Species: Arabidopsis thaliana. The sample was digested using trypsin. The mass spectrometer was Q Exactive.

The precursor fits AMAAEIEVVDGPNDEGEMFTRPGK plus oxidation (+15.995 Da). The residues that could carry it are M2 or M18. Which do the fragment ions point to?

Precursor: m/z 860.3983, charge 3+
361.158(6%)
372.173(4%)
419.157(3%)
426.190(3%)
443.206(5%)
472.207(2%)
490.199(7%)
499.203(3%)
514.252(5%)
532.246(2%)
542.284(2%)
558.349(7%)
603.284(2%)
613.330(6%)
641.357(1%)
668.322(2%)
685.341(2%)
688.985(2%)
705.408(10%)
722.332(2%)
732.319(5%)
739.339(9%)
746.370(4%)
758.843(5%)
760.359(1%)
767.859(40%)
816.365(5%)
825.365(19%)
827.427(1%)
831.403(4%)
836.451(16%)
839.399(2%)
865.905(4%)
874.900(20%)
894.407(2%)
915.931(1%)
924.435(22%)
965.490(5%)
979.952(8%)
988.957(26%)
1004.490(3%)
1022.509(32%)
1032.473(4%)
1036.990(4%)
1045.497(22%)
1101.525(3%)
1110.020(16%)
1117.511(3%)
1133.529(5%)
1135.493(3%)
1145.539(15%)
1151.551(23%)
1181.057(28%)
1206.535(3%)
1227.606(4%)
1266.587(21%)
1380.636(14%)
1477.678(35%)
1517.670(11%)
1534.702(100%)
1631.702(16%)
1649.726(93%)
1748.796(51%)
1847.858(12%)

The answer is M2, corresponding to AM(ox)AAEIEVVDGPNDEGEMFTRPGK. Agreement with y14 at 1534.702, y15 at 1649.726 and y16 at 1748.796 is found for M2 but not for M18.

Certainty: confident
Peaks accounted for:
* 361.158 = b4
* 490.199 = b5
* 603.284 = b6
* 705.408 = y6
* 732.319 = b7
* 739.339 = y13(2+)
* 758.843 = y14-H2O(2+)
* 767.859 = y14(2+)
* 816.365 = y15-H2O(2+)
* 825.365 = y15(2+)
* 831.403 = b8
* 836.451 = y7
* 865.905 = y16-H2O(2+)
* 874.900 = y16(2+)
* 915.931 = y17-NH3(2+)
* 924.435 = y17(2+)
* 965.490 = y8
* 979.952 = y18-H2O(2+)
* 988.957 = y18(2+)
* 1004.490 = y9-H2O
* 1022.509 = y9
* 1036.990 = y19-NH3(2+)
* 1045.497 = b10
* 1101.525 = y20-NH3(2+)
* 1110.020 = y20(2+)
* 1133.529 = y10-H2O
* 1145.539 = y21(2+)
* 1151.551 = y10
* 1181.057 = y22(2+)
* 1266.587 = y11
* 1380.636 = y12
* 1477.678 = y13
* 1517.670 = y14-NH3
* 1534.702 = y14
* 1631.702 = y15-H2O
* 1649.726 = y15
* 1748.796 = y16
* 1847.858 = y17